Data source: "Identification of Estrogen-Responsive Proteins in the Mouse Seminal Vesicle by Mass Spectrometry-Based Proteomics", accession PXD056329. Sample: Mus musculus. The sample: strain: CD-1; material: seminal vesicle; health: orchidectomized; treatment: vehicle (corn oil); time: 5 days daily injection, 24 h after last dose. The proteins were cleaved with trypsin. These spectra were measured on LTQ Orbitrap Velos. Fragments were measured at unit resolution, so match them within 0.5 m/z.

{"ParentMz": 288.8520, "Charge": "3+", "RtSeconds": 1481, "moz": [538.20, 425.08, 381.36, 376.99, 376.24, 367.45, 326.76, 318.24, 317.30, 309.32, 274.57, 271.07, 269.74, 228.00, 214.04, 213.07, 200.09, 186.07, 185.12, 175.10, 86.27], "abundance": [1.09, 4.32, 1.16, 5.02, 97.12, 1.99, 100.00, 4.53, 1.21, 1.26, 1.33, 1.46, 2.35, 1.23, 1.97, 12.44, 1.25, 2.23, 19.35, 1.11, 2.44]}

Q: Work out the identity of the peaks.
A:
m/z 425.08: y3 +HLR
m/z 269.74: y4²⁺ +L
m/z 326.76: y5²⁺ +N
m/z 376.24: y6²⁺ +V
m/z 213.07: b2 +LV
m/z 185.12: a2

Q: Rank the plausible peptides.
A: LVNLHLR - 99%

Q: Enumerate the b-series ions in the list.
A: b2.